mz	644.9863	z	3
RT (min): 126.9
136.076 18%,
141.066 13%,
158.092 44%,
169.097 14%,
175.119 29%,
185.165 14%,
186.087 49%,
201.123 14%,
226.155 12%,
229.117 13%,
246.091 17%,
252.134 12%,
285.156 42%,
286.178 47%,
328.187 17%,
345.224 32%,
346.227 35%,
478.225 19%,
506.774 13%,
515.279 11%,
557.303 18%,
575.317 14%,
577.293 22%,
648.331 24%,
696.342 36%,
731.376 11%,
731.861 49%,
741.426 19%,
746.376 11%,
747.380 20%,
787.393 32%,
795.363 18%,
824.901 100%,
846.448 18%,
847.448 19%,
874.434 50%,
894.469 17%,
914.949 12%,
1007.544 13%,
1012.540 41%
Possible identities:
* NAVWAYDTPKPDAESIR (0.99)
PTMs: none
Calculated mass: 1931.9377 Da
Error: -0.3 ppm
Explained intensity: 56%
Backbone bonds with an ion: 9 of 16
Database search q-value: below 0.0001
Peak annotations:
136.076 → imm(Y)
158.092 → a2
175.119 → y1
186.087 → b2
201.123 → internal-SI
226.155 → internal-PK
285.156 → b3
506.774 → y9²⁺
557.303 → y10²⁺
575.317 → y5
696.342 → y12²⁺
731.861 → y13²⁺
787.393 → y7
824.901 → y14²⁺
874.434 → y15²⁺
1012.540 → y9

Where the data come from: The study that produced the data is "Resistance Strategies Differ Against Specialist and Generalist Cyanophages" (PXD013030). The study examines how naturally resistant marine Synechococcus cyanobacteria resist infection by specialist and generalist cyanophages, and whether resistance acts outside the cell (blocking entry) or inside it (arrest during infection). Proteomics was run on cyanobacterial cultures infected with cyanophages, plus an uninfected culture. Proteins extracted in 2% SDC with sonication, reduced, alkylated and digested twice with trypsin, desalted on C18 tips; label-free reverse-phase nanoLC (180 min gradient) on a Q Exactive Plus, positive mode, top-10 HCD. The sample: organism: Synechococcus; treatment: cyanophage infection. The protease here was trypsin. The fragments were produced by HCD.